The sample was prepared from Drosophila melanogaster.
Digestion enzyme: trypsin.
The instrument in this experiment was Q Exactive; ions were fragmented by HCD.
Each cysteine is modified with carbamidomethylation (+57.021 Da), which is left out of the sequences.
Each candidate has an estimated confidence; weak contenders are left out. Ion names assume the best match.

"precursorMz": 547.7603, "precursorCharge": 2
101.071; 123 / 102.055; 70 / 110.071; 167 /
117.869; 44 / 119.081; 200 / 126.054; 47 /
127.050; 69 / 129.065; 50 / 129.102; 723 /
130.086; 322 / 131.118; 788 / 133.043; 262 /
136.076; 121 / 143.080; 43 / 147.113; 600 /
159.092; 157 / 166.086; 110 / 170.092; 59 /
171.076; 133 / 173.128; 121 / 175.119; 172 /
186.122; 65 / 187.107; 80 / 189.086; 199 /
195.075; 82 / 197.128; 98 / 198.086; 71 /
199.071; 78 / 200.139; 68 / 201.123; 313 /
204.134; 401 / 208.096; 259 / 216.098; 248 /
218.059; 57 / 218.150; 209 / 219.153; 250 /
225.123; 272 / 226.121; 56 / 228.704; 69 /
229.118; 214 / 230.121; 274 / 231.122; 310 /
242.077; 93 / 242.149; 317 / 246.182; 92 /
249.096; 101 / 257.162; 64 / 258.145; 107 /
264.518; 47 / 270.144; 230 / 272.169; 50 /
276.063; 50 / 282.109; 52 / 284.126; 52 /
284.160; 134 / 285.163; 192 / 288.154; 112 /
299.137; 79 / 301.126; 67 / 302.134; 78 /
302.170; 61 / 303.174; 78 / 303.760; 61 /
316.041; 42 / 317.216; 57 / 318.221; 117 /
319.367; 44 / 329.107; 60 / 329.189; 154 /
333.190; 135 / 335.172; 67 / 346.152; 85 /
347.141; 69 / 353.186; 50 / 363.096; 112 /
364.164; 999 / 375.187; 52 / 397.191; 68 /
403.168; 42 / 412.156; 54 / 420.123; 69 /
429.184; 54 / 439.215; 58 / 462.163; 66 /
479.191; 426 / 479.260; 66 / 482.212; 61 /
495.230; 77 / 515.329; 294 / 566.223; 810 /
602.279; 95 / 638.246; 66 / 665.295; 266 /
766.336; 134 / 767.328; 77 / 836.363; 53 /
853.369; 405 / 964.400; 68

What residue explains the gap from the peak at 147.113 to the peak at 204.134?
The residue matching the gap of 57.021 is glycine (G), residue mass 57.021.

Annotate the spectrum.
147.113 is y(1) +K; 204.134 is y(2) +G; 364.164 is y(3) +C; 479.191 is y(4) +D; 566.223 is y(5) +S; 665.295 is y(6) +V; 766.336 is y(7) +T; 853.369 is y(8) +S; 242.149 is b(2) +IQ; 129.102 is y(1)-H2O; 130.086 is y(1)-NH3; 186.122 is y(2)-H2O; 187.107 is y(2)-NH3; 346.152 is y(3)-H2O; 347.141 is y(3)-NH3; 462.163 is y(4)-NH3; 964.400 is y(9)-NH3; 482.212 is y(9)-H2O++; 225.123 is b(2)-NH3; 270.144 is int STV-H2O; 284.126 is int VSD-H2O; 288.154 is int STV; 302.134 is int VSD; 363.096 is int SDC; 375.187 is int STVS; 101.071 is imm(Q); 133.043 is imm(C(cam))

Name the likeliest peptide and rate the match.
{"IQSTVSDCGK": "99%"}

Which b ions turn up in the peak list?
b2.

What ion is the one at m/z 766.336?
For m/z 766.336, the assignment is y(7): the last 7 residues (TVSDCGK), charge 1+.